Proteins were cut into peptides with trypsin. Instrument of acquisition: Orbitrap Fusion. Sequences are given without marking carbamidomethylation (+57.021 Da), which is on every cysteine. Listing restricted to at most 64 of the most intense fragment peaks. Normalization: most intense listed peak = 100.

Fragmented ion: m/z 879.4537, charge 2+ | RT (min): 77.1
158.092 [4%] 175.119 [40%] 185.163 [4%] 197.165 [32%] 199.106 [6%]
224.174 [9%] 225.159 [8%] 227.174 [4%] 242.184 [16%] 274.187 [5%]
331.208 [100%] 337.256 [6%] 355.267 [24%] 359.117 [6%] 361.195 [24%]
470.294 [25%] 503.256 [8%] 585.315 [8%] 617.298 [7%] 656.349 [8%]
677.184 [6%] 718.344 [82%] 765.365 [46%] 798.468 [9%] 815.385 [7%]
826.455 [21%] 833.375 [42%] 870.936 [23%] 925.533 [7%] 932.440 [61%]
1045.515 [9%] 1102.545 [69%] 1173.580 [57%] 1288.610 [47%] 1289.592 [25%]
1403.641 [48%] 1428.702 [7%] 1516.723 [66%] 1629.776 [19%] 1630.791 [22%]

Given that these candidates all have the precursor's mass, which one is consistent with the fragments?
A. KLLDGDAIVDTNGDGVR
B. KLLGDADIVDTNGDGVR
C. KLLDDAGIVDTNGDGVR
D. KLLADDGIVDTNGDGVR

C, sequence KLLDDAGIVDTNGDGVR. Counting the matched b and y ions gives 18 for A, 16 for B, 22 for C and 18 for D.

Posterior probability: 99%
Peak assignments: 175.119 y1 | 274.187 y2 | 331.208 y3 | 503.256 y5 | 617.298 y6 | 718.344 y7 | 833.375 y8 | 932.440 y9 | 1045.515 y10 | 1102.545 y11 | 1173.580 y12 | 1288.610 y13 | 1403.641 y14 | 1516.723 y15 | 1629.776 y16 | 242.184 b2 | 355.267 b3 | 470.294 b4 | 585.315 b5 | 656.349 b6 | 826.455 b8 | 925.533 b9 | 158.092 y1-NH3 | 224.174 b2-H2O | 225.159 b2-NH3 | 337.256 b3-H2O | 798.468 a8 | 870.936 p-NH3^2+ | 227.174 internal-LL | 359.117 internal-DDAG | 1630.791 y16 isotope